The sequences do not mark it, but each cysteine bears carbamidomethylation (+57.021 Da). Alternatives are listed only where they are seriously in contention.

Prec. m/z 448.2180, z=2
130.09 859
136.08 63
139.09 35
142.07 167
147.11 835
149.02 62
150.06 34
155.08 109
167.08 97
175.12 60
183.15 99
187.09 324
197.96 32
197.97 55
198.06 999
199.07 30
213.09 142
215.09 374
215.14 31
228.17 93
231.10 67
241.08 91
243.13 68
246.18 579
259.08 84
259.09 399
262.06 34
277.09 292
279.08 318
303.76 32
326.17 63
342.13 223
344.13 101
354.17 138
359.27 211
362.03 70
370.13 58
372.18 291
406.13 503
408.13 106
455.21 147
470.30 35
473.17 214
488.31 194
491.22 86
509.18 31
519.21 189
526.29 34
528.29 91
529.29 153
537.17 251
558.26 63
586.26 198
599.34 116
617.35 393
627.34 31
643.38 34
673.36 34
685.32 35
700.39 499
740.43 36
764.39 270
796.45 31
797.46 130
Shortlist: {"MM(ox)EEIVK": "95%"}
Formula: C37H66N8O13S2; Precursor error: +2.6 ppm; Cleavages seen: 6 of 6; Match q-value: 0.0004; Protein: Fibrinogen gamma chain (FGG, F6W2Y1); Neutral mass: 894.421 Da; Stretches of unproven order: none
Peak assignments: 147.11 [y1]; 246.18 [y2]; 359.27 [y3]; 488.31 [y4]; 617.35 [y5]; 764.39 [y6]; 279.08 [b2]; 408.13 [b3]; 537.17 [b4]; 130.09 [y1-NH3]; 228.17 [y2-H2O]; 470.30 [y4-H2O]; 599.34 [y5-H2O]; 700.39 [y6-CH4SO]; 215.09 [b2-CH4SO]; 344.13 [b3-CH4SO]; 473.17 [b4-CH4SO]; 586.26 [b5-CH4SO]; 685.32 [b6-CH4SO]; 509.18 [a4]; 354.17 [int. EEI-H2O]; 372.18 [int. EEI]; 406.13 [int. M(ox)EE]; 519.21 [int. M(ox)EEI]

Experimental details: Sample organism: Equus caballus. Experimental condition: material: dental pulp of cheek tooth; extract: guanidine hydrochloride extract. Protease used: trypsin. Analysis was carried out on Q Exactive HF.